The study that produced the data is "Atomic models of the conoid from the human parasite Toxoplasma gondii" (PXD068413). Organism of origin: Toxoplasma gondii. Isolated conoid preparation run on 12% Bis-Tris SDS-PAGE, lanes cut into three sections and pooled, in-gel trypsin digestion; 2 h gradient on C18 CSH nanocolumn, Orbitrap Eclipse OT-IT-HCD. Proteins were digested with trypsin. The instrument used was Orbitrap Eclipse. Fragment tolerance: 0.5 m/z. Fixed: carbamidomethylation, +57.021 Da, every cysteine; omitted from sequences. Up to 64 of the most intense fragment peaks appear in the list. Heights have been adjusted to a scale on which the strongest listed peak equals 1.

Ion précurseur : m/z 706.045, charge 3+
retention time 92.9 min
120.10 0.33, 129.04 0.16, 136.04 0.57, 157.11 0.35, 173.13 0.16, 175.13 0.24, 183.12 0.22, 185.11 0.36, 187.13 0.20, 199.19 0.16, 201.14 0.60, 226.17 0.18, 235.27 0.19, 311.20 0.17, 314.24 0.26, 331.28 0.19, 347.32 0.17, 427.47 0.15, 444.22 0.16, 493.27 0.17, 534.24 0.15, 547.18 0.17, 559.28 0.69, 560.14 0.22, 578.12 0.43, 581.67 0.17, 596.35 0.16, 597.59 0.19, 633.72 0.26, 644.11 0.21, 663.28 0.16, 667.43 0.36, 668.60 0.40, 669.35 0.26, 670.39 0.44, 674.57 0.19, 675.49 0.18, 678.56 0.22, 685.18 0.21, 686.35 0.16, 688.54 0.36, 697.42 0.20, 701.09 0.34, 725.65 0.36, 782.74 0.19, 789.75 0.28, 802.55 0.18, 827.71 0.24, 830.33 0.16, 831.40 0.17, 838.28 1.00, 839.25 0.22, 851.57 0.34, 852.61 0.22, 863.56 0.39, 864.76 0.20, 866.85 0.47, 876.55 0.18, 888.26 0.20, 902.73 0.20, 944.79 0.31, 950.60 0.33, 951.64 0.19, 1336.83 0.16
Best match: ALEAGPGAIEDAAVAIAHAAAAR, probability 99%
Modified residues: none
Formula: C91H150N28O30
Theoretical neutral mass: 2115.1073 Da
Share of listed intensity explained: 39%
Bond coverage: 9 of 22
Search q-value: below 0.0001
From protein: Uncharacterized protein (TGME49_229260, A0A125YYW1)
Precursor neutral mass: 2115.113 Da
Residues the ladder does not order: A1-L2, G7-D11, A15-A22
Annotated peaks:
120.10 0.33 "?", 129.04 0.16 "?", 136.04 0.57 "?", 157.11 0.35 "a(2) or y(1)-H2O", 173.13 0.16 "?", 175.13 0.24 "y(1)", 183.12 0.22 "?", 185.11 0.36 "b(2)", 187.13 0.20 "?", 199.19 0.16 "?", 201.14 0.60 "?", 226.17 0.18 "?", 235.27 0.19 "?", 311.20 0.17 "?", 314.24 0.26 "b(3)", 331.28 0.19 "?", 347.32 0.17 "?", 427.47 0.15 "?", 444.22 0.16 "?", 493.27 0.17 "?", 534.24 0.15 "?", 547.18 0.17 "y(12)^2", 559.28 0.69 "y(18)^3", 560.14 0.22 "?", 578.12 0.43 "y(19)^3", 581.67 0.17 "?", 596.35 0.16 "y(6) or b(7)", 597.59 0.19 "?", 633.72 0.26 "b(14)^2", 644.11 0.21 "?", 663.28 0.16 "?", 667.43 0.36 "y(7) or b(8)", 668.60 0.40 "?", 669.35 0.26 "?", 670.39 0.44 "?", 674.57 0.19 "?", 675.49 0.18 "?", 678.56 0.22 "?", 685.18 0.21 "?", 686.35 0.16 "?", 688.54 0.36 "?", 697.42 0.20 "?", 701.09 0.34 "?", 725.65 0.36 "y(15)^2 or b(16)^2", 782.74 0.19 "?", 789.75 0.28 "y(17)^2", 802.55 0.18 "?", 827.71 0.24 "?", 830.33 0.16 "?", 831.40 0.17 "?", 838.28 1.00 "y(18)^2", 839.25 0.22 "?", 851.57 0.34 "y(9)", 852.61 0.22 "y(9) isotope", 863.56 0.39 "?", 864.76 0.20 "?", 866.85 0.47 "y(19)^2", 876.55 0.18 "?", 888.26 0.20 "?", 902.73 0.20 "?", 944.79 0.31 "?", 950.60 0.33 "y(10)", 951.64 0.19 "y(10) isotope", 1336.83 0.16 "y(14) or b(15)"